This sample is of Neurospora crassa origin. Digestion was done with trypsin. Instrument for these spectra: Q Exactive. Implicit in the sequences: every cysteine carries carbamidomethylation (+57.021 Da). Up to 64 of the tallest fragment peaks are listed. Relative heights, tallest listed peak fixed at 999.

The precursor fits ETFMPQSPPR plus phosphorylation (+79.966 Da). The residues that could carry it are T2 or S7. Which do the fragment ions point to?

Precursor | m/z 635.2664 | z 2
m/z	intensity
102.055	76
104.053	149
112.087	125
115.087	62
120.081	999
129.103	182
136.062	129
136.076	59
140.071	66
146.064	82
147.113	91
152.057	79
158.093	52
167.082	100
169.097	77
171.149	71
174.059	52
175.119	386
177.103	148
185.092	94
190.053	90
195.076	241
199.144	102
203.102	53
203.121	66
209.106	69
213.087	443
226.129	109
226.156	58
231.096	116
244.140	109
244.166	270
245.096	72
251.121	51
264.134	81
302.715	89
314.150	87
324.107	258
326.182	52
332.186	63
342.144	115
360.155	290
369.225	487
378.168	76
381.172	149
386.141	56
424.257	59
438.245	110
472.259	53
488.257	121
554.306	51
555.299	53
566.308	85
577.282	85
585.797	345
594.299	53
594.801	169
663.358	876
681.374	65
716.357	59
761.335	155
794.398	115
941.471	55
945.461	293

The modification is on S7: ETFMPQS(ph)PPR. The observation of b2 at 231.096, y6^2+ at 381.172 and y6 at 761.335 is consistent with S7 and inconsistent with T2.

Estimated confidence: very likely
Fragment assignments:
| m/z | ion |
|---|---|
| 175.119 | y1 |
| 369.225 | y3 |
| 761.335 | y6 |
| 381.172 | y6^2+ |
| 231.096 | b2 |
| 378.168 | b3 |
| 158.093 | y1-NH3 |
| 438.245 | y4-H3PO4 |
| 566.308 | y5-H3PO4 |
| 663.358 | y6-H3PO4 |
| 332.186 | y6-H3PO4^2+ |
| 794.398 | y7-H3PO4 |
| 941.471 | y8-H3PO4 |
| 213.087 | b2-H2O |
| 360.155 | b3-H2O |
| 102.055 | a1 |
| 203.102 | a2 |
| 104.053 | immonium M |
| 112.087 | immonium R-NH3 |
| 120.081 | immonium F |